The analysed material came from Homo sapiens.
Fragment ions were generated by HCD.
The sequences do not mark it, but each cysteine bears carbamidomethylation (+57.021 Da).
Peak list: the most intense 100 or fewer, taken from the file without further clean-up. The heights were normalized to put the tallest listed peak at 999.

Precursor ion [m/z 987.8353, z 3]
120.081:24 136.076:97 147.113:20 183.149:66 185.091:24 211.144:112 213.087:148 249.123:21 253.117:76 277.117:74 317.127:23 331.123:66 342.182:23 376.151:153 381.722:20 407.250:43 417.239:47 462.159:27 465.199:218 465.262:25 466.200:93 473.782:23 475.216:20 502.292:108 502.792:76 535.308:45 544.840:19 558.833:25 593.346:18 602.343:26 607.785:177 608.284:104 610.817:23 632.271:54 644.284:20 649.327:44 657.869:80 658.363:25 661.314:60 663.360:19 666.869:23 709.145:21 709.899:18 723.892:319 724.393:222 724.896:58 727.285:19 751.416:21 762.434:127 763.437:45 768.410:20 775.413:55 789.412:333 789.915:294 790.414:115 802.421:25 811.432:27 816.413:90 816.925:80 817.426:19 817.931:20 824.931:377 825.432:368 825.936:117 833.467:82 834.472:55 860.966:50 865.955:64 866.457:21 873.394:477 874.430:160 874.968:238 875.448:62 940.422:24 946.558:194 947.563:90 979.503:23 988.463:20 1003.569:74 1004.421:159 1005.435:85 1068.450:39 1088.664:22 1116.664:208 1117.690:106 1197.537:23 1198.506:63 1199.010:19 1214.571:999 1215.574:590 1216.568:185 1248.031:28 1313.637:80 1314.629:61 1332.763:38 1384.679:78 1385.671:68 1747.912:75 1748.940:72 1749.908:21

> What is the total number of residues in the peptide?
The peptide has 26 residues.

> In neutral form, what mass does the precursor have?
2960.484 Da = 3 × (m/z − 1.00728).

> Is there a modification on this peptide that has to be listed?
No, nothing to report.

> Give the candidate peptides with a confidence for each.
RHIQQVALGISENMAVPLMPDQQEEK
Estimated confidence: high, 99%

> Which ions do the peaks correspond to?
147.113 y1
183.149 int(PL-CO)
185.091 int(PD-CO)
211.144 int(PL)
213.087 int(PD)
317.127 int(NMA)
331.123 int(SEN)
342.182 int(PLM)
381.722 b6 2+
407.250 b3
417.239 b7 2+
465.262 b8-NH3 2+
473.782 b8 2+
502.292 b9 2+
502.792 b9 2+ isotope
535.308 b4
558.833 b10 2+
593.346 b11-H2O 2+
602.343 b11 2+
607.785 y10 2+
608.284 y10 2+ isotope
644.284 y5-NH3
657.869 b12-H2O 2+
658.363 b12-NH3 2+
661.314 y5
663.360 b5
666.869 b12 2+
723.892 b13 2+
724.393 b13 2+ isotope
724.896 b13 2+ 2nd isotope
727.285 int(PDQQEE)
762.434 b6
763.437 b6 isotope
789.412 b14 2+
789.915 b14 2+ isotope
790.414 b14 2+ 2nd isotope
816.413 b15-NH3 2+
824.931 b15 2+
825.432 b15 2+ isotope
825.936 b15 2+ 2nd isotope
833.467 b7
834.472 b7 isotope
865.955 b16-NH3 2+
866.457 b16-NH3 2+ isotope
873.394 y7
946.558 b8
947.563 b8 isotope
1003.569 b9
1004.421 y8
1088.664 a10
1116.664 b10
1197.537 y10-NH3
1214.571 y10
1215.574 y10 isotope
1216.568 y10 2nd isotope
1313.637 y11
1384.679 y12
1385.671 y12 isotope
1747.912 b16

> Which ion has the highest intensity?
You are looking at y10 at m/z 1214.571, which corresponds to the last 10 residues (PLMPDQQEEK), charge 1+.

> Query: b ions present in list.
b3, b4, b5, b6, b7, b8, b9, b10, b11, b12, b13, b14, b15 and b16.